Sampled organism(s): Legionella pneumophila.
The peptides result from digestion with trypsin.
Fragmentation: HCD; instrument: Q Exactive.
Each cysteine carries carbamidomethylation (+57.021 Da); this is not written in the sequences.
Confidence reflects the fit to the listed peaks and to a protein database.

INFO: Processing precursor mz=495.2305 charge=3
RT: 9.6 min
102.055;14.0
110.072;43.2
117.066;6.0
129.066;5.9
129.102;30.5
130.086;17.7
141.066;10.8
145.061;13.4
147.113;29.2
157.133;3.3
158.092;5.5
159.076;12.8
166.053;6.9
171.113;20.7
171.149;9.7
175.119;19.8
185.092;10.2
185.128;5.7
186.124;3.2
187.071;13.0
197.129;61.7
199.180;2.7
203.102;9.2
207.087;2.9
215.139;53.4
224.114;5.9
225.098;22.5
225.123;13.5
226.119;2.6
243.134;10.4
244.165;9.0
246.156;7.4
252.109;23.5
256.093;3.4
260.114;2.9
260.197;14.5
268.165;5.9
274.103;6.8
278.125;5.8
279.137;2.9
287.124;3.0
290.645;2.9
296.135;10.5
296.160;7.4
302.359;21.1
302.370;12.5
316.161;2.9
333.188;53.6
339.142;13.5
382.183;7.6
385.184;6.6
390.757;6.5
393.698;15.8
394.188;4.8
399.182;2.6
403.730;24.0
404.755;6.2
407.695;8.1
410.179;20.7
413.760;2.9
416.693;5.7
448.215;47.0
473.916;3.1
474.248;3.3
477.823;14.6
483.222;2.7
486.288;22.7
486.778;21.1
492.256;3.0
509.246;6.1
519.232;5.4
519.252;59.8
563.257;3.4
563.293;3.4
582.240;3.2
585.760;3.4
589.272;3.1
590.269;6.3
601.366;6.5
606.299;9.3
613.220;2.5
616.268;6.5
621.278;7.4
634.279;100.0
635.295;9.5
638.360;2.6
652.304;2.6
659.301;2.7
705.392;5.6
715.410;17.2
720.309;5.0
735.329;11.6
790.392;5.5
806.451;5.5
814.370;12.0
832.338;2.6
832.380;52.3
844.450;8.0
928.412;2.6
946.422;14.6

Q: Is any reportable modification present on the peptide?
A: No modifications to list.

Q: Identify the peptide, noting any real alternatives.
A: ELASHNPTDADSAR - 99%

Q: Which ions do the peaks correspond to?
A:
a1: 102.055
Imm-H: 110.072
internal-AS-H2O: 141.066
internal-LA-CO: 157.133
y1-NH3: 158.092
internal-AS: 159.076
y1: 175.119
internal-LA: 185.128
internal-DA: 187.071
internal-SH-H2O: 207.087
a2: 215.139
internal-HN-CO: 224.114
internal-SH: 225.098
b2-H2O: 225.123
b2: 243.134
y2: 246.156
internal-HN: 252.109
internal-ADS-H2O: 256.093
internal-ADS: 274.103
internal-ASH-H2O: 278.125
internal-ASH: 296.135
b3-H2O: 296.160
y3-NH3: 316.161
y3: 333.188
internal-SHN: 339.142
internal-ASHN: 410.179
y8++: 416.693
y4: 448.215
b9++: 483.222
y5: 519.252
y11++: 585.760
y6-H2O: 616.268
y12++: 621.278
y6: 634.279
b6: 652.304
y7: 735.329
y8-H2O: 814.370
y8: 832.380
y9-H2O: 928.412
y9: 946.422

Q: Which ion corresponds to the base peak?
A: The identity of the m/z 634.279 peak is y6: the last 6 residues (DADSAR), charge 1+.

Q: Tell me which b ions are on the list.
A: b2, b6 and b9.

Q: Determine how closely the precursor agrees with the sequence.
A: The calculated value is m/z 495.2306, and the resulting error is -0.2 ppm.

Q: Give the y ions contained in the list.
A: y1, y2, y3, y4, y5, y6, y7, y8, y9, y11 and y12.